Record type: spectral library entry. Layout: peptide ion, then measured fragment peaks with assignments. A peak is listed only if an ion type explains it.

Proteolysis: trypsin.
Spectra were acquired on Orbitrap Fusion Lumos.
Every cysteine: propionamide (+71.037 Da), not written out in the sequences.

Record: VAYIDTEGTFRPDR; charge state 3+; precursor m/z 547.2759
	120.081=2 immonium F
	136.076=62 immonium Y
	143.118=35 a2
	171.113=23 b2
	175.119=21 y1
	207.113=8 internal AY-CO
	235.107=4 internal AY
	249.160=24 internal YI-CO
	277.155=3 internal YI
	334.177=9 b3
	387.199=6 y3
	424.723=13 y7 2+
	489.245=4 y8 2+
	539.768=49 y9 2+
	588.281=3 y10-H2O 2+
	588.773=6 y10-NH3 2+
	597.282=82 y10 2+
	653.824=65 y11 2+
	735.355=100 y12 2+
	761.876=4 y13-H2O 2+
	770.874=56 y13 2+
	831.411=5 y7-NH3
	1176.531=4 y10-NH3
Certainty: 99%

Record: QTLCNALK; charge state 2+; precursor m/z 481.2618
	129.102=40 y1-H2O
	130.086=32 y1-NH3
	147.113=51 y1
	186.088=4 internal NA
	202.118=10 a2
	212.103=16 b2-H2O
	213.088=11 b2-NH3
	230.114=18 b2
	260.142=5 internal LC-CO
	260.197=23 y2
	288.139=4 internal LC
	289.097=12 internal CN
	299.173=6 internal NAL
	310.162=5 y5 2+
	325.189=8 b3-H2O
	331.234=15 y3
	360.134=30 internal CNA
	366.709=8 y6 2+
	402.181=7 internal LCN
	428.255=5 y4-NH3
	445.279=34 y4
	472.256=67 p-H2O 2+
	473.219=18 internal LCNA
	602.299=9 y5-NH3
	613.275=28 b5-H2O
	619.325=100 y5
	684.316=43 b6-H2O
	732.409=57 y6
	797.402=16 b7-H2O
	833.457=24 y7
Certainty: 99%

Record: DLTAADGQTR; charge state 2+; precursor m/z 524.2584
	175.119=55 y1
	201.124=100 a2
	229.119=44 b2
	312.156=24 b3-H2O
	330.168=16 b3
	383.193=11 b4-H2O
	401.202=10 b4
	461.249=42 y4
	515.257=9 p-H2O 2+
	576.275=42 y5
	647.311=100 y6
	718.358=77 y7
	819.395=83 y8
Certainty: 99%

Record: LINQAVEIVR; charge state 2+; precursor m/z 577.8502
	175.119=13 y1
	199.181=69 a2
	227.176=23 b2
	228.135=3 internal IN
	243.109=17 internal NQ
	257.160=2 y2-NH3
	274.188=5 y2
	314.147=6 internal NQA
	341.220=6 b3
	387.273=10 y3
	398.740=4 y7-H2O 2+
	427.230=3 internal INQA
	469.277=3 b4
	516.315=24 y4
	540.314=2 b5
	615.384=39 y5
	686.421=53 y6
	796.462=3 y7-H2O
	797.454=6 y7-NH3
	814.478=28 y7
	911.495=17 y8-NH3
	928.522=100 y8
	1024.582=3 y9-NH3
	1041.603=6 y9
Certainty: 99%

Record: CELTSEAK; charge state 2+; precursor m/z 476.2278
	129.102=22 y1-H2O
	130.086=10 y1-NH3
	147.059=41 a1
	147.113=22 y1
	171.077=11 internal TS-H2O
	187.144=3 internal LT-CO
	189.088=4 internal TS
	197.129=3 internal LT-H2O
	199.072=22 internal SE-H2O
	200.140=8 y2-H2O
	201.087=2 internal EA
	201.124=2 y2-NH3
	215.140=7 internal LT
	217.083=6 internal SE
	218.151=56 y2
	276.102=70 a2
	288.120=6 internal SEA
	300.120=6 internal TSE-H2O
	304.097=51 b2
	318.130=8 internal TSE
	329.184=11 y3-H2O
	347.194=13 y3
	389.170=7 internal TSEA
	416.217=3 y4-H2O
	417.183=11 b3
	431.214=6 internal ELTS
	434.227=40 y4
	517.263=5 y5-H2O
	535.275=62 y5
	630.349=7 y6-H2O
	648.359=100 y6
	759.390=14 y7-H2O
	777.402=29 y7
Certainty: 99%